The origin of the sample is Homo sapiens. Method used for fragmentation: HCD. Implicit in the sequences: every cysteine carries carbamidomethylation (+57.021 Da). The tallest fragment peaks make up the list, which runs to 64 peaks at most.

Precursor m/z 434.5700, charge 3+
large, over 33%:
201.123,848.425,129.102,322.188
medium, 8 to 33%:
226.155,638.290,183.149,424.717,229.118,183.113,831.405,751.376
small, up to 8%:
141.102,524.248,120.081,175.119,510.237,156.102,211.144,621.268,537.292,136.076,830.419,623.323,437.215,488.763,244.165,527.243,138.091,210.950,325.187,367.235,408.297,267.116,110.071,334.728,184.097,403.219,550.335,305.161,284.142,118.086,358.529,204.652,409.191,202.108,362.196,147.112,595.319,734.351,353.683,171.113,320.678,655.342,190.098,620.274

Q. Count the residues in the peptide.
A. 11 residues in total.

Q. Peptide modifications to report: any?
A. No modifications to list.

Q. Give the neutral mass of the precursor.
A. The neutral mass is 1300.688 Da, from (m/z − 1.00728) × 3.

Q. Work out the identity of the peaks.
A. y1 at 175.119; y2 at 322.188; y3 at 437.215; y4 at 524.248; y5 at 638.290; y6 at 751.376; y7 at 848.425; y7++ at 424.717; y8++ at 488.763; y9++ at 537.292; y9+++ at 358.529; b2 at 229.118; y2-NH3 at 305.161; y5-H2O at 620.274; y5-NH3 at 621.268; y6-NH3 at 734.351; y7-H2O at 830.419; y7-NH3 at 831.405; a2 at 201.123; int LP-CO at 183.149; int LP at 211.144; int PK at 226.155; int PIN at 325.187; int PINSD at 527.243; int PKPIN at 550.335; Imm-F at 120.081

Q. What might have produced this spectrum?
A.
  DLPKPINSDFR (90%)